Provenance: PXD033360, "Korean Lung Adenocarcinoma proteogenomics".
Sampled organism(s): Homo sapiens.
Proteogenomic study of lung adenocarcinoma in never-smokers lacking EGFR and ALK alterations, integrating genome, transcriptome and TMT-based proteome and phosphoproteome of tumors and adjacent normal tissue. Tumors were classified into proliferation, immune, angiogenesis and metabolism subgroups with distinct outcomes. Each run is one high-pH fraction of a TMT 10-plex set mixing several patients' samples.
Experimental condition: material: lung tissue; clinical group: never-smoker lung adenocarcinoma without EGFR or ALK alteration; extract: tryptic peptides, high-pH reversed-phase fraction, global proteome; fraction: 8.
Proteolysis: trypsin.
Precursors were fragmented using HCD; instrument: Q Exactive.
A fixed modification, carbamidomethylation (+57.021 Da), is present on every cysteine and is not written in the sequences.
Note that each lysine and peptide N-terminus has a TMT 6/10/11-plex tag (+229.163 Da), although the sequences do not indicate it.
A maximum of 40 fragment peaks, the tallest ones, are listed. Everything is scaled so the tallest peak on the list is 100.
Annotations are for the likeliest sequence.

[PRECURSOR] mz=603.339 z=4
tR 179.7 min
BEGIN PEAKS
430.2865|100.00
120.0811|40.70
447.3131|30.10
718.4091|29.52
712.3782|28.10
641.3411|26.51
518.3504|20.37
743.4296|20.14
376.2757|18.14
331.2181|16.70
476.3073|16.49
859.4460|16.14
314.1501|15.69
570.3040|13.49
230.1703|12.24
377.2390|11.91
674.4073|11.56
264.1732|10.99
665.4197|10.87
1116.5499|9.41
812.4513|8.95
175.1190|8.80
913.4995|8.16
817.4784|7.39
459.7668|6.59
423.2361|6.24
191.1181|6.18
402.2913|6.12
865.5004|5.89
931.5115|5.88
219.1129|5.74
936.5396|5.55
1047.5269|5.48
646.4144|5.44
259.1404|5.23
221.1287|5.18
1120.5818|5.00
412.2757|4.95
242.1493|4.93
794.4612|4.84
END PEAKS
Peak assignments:
- imm F, 120.0811
- FA-CO internal, 191.1181
- FA internal, 219.1129
- intact tag, 230.1703
- LQ internal, 242.1493
- y1+, 376.2757
- b1+, 377.2390
- y2-NH3+, 430.2865
- y2+, 447.3131
- y7-H2O++, 459.7668
- b2+, 476.3073
- y3+, 518.3504
- y4+, 665.4197
- b4+, 718.4091
- y5+, 794.4612
- b5+, 817.4784
- y6+, 865.5004
- y7+, 936.5396
- b8+, 1120.5818
Match: FVQNVTSDLQLAAEFAAK (0.99)
Elemental formula: C104[13C]8H178N24[15N]2O32
Calculated monoisotopic mass: 2409.3310 Da
Share of listed intensity explained: 59%
Cleavages seen: 12 of 17
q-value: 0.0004
From protein: Forkhead box protein K1 (FOXK1, P85037)
Observed mass: 2409.327 Da
Residues the ladder does not order: Q3-N4, T6-D8, L9-L11